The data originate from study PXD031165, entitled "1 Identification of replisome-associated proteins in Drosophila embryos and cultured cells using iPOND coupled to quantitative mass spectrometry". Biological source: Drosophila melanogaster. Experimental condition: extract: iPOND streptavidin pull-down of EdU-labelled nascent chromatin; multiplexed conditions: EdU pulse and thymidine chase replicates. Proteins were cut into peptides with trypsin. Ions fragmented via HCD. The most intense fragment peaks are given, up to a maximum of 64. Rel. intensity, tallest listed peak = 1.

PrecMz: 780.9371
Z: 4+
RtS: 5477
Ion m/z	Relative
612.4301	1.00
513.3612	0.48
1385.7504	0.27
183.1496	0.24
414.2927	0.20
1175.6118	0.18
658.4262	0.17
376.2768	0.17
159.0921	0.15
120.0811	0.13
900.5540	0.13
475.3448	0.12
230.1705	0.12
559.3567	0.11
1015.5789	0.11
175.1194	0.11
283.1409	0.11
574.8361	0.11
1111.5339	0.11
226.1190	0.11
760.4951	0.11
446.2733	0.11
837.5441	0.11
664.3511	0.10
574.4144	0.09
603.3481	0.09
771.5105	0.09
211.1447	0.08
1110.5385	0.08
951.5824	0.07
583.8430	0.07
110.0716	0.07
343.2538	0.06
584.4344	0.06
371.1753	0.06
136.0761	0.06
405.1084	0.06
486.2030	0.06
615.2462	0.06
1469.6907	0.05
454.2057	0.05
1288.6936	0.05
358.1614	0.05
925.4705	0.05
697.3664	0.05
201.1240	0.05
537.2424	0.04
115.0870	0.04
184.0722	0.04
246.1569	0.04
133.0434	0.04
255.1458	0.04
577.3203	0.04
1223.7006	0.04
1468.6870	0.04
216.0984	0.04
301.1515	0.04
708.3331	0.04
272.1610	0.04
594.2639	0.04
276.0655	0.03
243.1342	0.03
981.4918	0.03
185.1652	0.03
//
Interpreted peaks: {"175.12": "y1", "246.16": "y2", "446.27": "y4", "559.36": "y5", "658.43": "y6", "771.51": "y7", "900.55": "y8", "1015.58": "y9", "1175.61": "y10", "1288.69": "y11", "1385.75": "y12", "343.25": "b1", "414.29": "b2", "513.36": "b3", "612.43": "b4", "837.54": "b6", "951.58": "b8", "1223.70": "b11", "584.43": "a4", "183.15": "int PI-CO", "201.12": "int LS", "211.14": "int PI", "216.10": "int NT", "226.12": "int PQ", "243.13": "int EI", "272.16": "int TGL", "276.07": "int C[+57.0215]D", "283.14": "int PQG", "301.15": "int VGGS", "358.16": "int DEI", "371.18": "int PIC[+57.0215]", "405.11": "int C[+57.0215]DE", "454.21": "int PQGGN", "486.20": "int PIC[+57.0215]D", "615.25": "int PIC[+57.0215]DE", "133.04": "immonium C(cam)", "230.17": "cleaved tag"}
Match: [+229.1629]-LAVVPQGGNTGLVGGSVPIC[+57.0215]DEIVLSLAR
Estimated probability: 0.99
Mods: a TMT 6/10/11-plex tag on the N-terminus and carbamidomethylation on C20
Theoretical neutral mass: 3119.7216 Da
Precursor mass error: -0.7 ppm
Share of listed intensity explained: 70%
Neutral mass: 3119.719 Da
Residues the ladder does not order: P5-Q6, N9-G11, L12-V17, S26-L27